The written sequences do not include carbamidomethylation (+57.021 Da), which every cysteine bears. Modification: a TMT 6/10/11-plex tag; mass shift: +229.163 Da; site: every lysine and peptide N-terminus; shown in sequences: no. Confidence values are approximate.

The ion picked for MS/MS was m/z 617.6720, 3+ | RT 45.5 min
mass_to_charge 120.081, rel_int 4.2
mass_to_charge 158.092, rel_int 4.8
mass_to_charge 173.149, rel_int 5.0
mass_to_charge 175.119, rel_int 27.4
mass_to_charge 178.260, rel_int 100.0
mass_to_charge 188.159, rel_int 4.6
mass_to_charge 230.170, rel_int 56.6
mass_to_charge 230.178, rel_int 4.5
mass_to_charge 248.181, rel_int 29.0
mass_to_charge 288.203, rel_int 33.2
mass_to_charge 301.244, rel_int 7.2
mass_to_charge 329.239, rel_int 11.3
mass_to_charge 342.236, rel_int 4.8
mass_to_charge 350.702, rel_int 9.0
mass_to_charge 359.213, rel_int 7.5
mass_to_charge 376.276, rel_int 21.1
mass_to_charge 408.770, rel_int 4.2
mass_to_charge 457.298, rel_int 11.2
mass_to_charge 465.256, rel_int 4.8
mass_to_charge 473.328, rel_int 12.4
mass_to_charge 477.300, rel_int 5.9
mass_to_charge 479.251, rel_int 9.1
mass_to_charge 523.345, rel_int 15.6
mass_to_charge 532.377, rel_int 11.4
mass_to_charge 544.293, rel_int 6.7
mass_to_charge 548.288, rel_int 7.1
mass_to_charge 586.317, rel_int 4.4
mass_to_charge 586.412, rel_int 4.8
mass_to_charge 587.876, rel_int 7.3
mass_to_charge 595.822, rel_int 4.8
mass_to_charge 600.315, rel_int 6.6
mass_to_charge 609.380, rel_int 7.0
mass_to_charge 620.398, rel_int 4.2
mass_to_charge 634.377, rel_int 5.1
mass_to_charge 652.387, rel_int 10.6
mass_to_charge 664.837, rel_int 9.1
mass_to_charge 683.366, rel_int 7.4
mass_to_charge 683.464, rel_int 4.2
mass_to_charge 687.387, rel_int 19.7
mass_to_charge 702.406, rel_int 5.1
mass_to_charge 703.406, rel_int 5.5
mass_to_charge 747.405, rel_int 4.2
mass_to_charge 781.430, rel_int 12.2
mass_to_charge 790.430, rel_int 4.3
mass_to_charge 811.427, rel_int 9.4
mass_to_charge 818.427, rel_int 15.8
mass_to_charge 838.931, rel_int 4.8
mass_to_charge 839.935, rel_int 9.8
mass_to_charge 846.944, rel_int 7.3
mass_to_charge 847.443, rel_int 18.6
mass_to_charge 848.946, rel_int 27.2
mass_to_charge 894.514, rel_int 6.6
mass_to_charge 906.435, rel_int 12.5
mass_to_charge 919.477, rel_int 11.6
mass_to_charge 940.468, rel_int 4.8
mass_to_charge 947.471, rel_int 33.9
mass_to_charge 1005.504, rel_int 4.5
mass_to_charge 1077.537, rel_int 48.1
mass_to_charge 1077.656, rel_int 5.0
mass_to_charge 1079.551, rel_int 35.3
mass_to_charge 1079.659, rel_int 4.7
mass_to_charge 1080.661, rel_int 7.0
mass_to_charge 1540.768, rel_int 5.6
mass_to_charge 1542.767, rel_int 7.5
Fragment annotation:
- y1 +K, 376.276
- y2 +F, 523.345
- y3 +E, 652.387
- y4 +E, 781.430
- y5 +L, 894.514
- b1 +E, 359.213
- b3 +GQ, 544.293
- b4++ +R, 350.702
- b6++ +QE, 479.251
- b8++ +LE, 600.315
- b9++ +E, 664.837
- y3-H2O, 634.377
- b4-NH3, 683.366
- b5-NH3, 811.427
- b6-NH3, 940.468
- immonium F, 120.081
- cleaved tag, 230.170
Candidate: EGQRQELEEFK
Probability correct: 99%
Competing matches: n/a
Elemental formula: C75[13C]8H133N19[15N]2O26 | Calculated monoisotopic mass: 1849.9940 Da | Explained intensity: 24% | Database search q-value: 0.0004 | Taxon: Cricetulus griseus | Measured neutral mass: 1849.994 Da | Order not shown by the fragments: G2-Q3, Q5-E6
Probably co-isolated: VQTEMELR, charge 2, m/z 617.84; its peaks: y1 175.119, y2 288.203, b2 457.298, y4 548.288, b4 687.387, b5 818.427, y7 906.435, b6 947.471

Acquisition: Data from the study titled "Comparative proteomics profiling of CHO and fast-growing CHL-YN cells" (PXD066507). The biological source of the sample is Cricetulus griseus. Sample conditions: tmt channels: CHO-K1-IgG cells, CHL-YN-IgG cells, lung tissue (triplicates); fraction: 23. Enzymatic digestion was performed using trypsin. MS2 spectra: HCD, acquired on Orbitrap Fusion Lumos.